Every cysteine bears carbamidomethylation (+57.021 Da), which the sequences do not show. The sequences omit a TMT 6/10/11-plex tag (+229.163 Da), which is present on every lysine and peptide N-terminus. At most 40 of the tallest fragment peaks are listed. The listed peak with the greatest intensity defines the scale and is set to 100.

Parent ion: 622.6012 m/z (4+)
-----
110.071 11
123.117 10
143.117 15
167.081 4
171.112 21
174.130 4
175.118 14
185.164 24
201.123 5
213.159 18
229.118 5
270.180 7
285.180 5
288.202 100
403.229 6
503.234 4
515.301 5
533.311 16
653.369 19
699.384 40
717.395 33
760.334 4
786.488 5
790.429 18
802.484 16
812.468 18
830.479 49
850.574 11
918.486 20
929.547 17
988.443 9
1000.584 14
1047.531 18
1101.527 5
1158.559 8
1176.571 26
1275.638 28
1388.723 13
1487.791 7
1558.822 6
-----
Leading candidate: no confident match
Precursor neutral mass: 2486.376 Da

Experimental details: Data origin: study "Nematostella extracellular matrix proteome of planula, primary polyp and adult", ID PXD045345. The sample comes from Nematostella vectensis. Sample conditions: material: decellularized mesoglea (extracellular matrix). Proteins were cut into peptides with trypsin. The peptides were measured on Q Exactive.